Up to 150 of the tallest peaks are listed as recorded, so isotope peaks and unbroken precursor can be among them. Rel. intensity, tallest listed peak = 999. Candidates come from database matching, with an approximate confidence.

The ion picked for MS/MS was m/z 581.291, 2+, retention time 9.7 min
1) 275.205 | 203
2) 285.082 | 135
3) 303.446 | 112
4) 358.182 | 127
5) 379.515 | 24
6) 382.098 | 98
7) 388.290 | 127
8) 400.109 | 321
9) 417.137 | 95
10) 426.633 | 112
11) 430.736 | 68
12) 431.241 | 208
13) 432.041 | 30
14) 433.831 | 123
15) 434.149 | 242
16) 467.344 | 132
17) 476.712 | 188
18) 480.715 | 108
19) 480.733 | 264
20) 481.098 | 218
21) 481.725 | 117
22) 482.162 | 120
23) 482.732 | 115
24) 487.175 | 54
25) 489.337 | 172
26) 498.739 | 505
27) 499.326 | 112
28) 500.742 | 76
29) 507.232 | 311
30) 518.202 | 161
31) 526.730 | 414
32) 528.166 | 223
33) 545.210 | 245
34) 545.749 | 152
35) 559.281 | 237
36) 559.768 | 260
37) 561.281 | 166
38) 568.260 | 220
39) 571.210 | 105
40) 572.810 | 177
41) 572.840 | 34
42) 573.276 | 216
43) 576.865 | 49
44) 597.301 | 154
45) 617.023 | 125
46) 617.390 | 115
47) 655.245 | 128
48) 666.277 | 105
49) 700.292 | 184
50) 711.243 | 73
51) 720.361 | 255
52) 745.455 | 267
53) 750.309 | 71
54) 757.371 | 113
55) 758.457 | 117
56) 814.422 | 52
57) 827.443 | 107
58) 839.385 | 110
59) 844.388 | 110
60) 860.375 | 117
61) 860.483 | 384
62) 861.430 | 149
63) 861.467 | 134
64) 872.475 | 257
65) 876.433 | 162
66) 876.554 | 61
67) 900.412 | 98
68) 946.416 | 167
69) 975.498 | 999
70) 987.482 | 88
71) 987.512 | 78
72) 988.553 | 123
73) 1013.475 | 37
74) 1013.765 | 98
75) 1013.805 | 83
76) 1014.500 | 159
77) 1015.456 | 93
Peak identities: 275.205 is y2 +KK; 388.290 is y3 +I; 489.337 is y4 +T; 617.390 is y5 +Q; 745.455 is y6 +Q; 860.483 is y7 +D; 430.736 is y7^2+; 975.498 is y8 +D; 417.137 is b3 +WDD; 545.210 is b4 +Q; 528.166 is b4-NH3; 655.245 is b5-H2O; 487.175 is internal DDQQ
Putative peptide: WDDQQTIKK (prob. 0.90)
Elemental formula: C51H80N14O17 | Explained intensity: 25% | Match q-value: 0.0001 | From protein: Poly [ADP-ribose] polymerase 1 (PARP1, P18493) | Position in protein: 79-87 | Measured neutral mass: 1160.567 Da

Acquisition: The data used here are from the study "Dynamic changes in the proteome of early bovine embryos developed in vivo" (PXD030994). Species of origin: Bos taurus. The sample: strain: Holstein (donor dams); material: pooled embryos; setting: developed in vivo; time: blastocyst. The peptides come from proteins digested with trypsin. Measured on timsTOF Pro.